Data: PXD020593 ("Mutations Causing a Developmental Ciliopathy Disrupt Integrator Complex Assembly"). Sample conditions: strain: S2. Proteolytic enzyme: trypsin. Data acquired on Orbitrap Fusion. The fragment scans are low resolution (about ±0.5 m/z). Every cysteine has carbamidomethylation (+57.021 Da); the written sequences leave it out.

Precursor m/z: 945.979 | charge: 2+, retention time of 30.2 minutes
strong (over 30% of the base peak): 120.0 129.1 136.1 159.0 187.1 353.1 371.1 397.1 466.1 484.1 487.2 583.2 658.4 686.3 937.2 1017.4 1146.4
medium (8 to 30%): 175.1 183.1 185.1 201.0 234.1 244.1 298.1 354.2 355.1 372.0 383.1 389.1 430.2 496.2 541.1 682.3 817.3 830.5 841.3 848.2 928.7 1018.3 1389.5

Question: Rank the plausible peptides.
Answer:
1. SVTTIGWESTFVSVYSK (confidence 0.99)

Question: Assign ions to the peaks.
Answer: [(120.0, "imm F"), (129.1, "y1-H2O"), (136.1, "imm Y"), (187.1, "b2"), (234.1, "y2"), (371.1, "b4-H2O"), (372.0, "b4-H2O iso1"), (389.1, "b4"), (397.1, "y3"), (466.1, "y8 2+"), (484.1, "b5-H2O"), (496.2, "y4"), (541.1, "b6-H2O"), (583.2, "y5"), (682.3, "y6"), (937.2, "precursor-H2O 2+"), (1017.4, "y9"), (1018.3, "y9 iso1"), (1146.4, "y10"), (1389.5, "y12")]

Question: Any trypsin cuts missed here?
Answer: Missed cleavages: none.